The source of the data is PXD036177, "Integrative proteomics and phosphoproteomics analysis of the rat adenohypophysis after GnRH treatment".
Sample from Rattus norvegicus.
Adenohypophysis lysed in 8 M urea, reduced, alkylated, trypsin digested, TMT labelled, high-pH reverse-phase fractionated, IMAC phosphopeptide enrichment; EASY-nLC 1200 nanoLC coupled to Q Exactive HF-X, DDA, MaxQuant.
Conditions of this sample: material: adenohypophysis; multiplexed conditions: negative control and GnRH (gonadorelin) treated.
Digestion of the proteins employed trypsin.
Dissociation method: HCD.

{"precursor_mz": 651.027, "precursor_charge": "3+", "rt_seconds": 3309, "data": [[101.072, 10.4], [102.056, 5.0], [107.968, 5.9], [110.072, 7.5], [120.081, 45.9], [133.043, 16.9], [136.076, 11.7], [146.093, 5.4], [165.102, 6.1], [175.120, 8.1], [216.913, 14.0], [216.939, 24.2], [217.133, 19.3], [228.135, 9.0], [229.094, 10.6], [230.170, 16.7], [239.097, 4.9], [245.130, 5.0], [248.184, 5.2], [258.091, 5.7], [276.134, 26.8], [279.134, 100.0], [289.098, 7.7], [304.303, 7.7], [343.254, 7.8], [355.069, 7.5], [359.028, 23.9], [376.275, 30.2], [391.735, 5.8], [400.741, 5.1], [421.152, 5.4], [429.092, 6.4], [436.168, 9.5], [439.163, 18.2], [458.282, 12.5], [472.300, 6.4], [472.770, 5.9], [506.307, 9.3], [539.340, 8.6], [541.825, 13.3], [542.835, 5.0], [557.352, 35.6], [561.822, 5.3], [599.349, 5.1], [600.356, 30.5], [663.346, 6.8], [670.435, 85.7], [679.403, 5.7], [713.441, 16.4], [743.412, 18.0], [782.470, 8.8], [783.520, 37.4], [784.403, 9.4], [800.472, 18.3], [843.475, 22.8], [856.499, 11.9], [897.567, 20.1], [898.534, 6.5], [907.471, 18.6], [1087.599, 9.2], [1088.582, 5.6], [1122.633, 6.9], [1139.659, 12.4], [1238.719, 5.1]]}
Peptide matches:
  (+229.16)-LEQISPFPFDLIM(+15.99)R - almost certain, 99%
Share of listed intensity explained: 25%
Backbone bonds with an ion: 8 of 13
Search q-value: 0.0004
Source protein: 2-oxoglutarate dehydrogenase-like, mitochondrial (Ogdhl, D3ZQD3)
Precursor neutral mass: 1950.059 Da
Order not shown by the fragments: P6-F7, P8-F9, D10-M13
Annotated peaks: 175.120 is y1, 663.346 is y5, 907.471 is y7, 343.254 is b1, 472.300 is b2, 600.356 is b3, 713.441 is b4, 800.472 is b5, 599.349 is y5-64, 843.475 is y7-64, 1087.599 is y9-64, 782.470 is b5-18, 101.072 is Q immonium, 102.056 is E immonium, 120.081 is F immonium, 230.170 is whole tag